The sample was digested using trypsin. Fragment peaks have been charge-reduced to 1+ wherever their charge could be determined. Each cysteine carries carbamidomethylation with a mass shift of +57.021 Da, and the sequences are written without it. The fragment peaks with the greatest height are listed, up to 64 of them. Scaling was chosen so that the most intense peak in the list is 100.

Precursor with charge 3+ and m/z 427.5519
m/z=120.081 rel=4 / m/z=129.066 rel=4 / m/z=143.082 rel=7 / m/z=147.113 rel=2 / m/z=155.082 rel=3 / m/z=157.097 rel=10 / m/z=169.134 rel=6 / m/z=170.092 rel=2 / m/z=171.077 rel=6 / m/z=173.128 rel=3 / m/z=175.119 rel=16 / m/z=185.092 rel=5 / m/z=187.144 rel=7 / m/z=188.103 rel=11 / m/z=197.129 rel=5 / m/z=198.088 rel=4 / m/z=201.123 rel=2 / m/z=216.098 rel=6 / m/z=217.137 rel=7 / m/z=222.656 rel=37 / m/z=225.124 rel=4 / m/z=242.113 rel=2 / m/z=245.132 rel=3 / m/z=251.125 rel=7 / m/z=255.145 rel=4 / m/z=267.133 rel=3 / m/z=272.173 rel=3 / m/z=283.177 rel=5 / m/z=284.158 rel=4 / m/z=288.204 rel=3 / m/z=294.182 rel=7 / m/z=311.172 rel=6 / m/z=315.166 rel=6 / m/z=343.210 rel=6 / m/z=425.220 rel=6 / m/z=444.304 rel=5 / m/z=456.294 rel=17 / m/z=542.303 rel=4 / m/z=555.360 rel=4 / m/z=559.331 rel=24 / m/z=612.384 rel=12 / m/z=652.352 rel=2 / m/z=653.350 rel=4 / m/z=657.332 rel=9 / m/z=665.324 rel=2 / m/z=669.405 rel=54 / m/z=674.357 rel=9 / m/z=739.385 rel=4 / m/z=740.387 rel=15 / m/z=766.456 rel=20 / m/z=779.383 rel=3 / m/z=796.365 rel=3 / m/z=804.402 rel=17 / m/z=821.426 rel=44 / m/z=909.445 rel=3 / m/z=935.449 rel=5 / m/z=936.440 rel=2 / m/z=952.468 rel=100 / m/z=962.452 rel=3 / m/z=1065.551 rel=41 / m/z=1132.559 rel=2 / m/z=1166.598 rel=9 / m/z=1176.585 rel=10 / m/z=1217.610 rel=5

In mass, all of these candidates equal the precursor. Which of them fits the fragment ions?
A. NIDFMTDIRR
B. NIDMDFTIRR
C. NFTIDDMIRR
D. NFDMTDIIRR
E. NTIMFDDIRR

E, peptide NTIMFDDIRR. Matched b and y ions stand at 5 for A, 4 for B, 4 for C, 4 for D and 10 for E.

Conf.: near certain, 99%
Assigned peaks:
mz,ion
175.12,y1
444.30,y3
222.66,y3^2+
559.33,y4
674.36,y5
821.43,y6
952.47,y7
1065.55,y8
1166.60,y9
216.10,b2
542.30,y4-NH3
657.33,y5-NH3
804.40,y6-NH3
935.45,y7-NH3
198.09,b2-H2O
311.17,b3-H2O
188.10,a2
217.14,internal IM-CO
245.13,internal IM
120.08,imm. F